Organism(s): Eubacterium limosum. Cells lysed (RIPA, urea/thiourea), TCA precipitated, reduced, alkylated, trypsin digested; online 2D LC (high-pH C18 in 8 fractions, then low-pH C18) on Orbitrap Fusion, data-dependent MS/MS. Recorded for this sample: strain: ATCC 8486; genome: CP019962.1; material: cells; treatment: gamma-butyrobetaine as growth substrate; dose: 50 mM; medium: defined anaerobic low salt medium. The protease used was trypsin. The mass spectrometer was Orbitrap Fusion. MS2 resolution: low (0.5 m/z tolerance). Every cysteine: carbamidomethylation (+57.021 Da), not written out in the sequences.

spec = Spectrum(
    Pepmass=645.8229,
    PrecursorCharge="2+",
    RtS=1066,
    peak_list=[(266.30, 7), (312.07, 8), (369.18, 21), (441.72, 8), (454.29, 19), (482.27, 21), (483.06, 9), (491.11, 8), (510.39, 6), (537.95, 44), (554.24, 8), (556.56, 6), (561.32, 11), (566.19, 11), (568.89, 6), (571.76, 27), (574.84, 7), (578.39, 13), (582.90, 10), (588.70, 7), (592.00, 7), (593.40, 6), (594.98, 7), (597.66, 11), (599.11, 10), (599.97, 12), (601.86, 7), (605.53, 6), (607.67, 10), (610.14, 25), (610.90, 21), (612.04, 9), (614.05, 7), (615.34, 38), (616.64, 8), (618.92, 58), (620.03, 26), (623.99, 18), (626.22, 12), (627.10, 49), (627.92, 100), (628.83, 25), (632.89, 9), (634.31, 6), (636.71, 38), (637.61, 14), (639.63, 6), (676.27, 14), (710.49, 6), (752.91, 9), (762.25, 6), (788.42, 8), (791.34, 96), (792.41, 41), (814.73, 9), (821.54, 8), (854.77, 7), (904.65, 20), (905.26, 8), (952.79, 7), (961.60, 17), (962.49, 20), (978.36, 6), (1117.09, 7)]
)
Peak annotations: 312.07 b_3-H2O; 369.18 b_4-H2O; 482.27 b_5-H2O; 537.95 y_9(2+); 561.32 y_4; 615.34 b_6; 636.71 parent-H2O(2+); 676.27 y_5; 791.34 y_6; 792.41 y_6 isotope; 904.65 y_7; 961.60 y_8
Suggested sequence: ESLGIDDCLLR (99%)
Modifications: only the fixed ones
Calculated monoisotopic mass: 1289.6286 Da
Bond coverage: 6 of 10
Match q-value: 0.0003
Precursor neutral mass: 1289.631 Da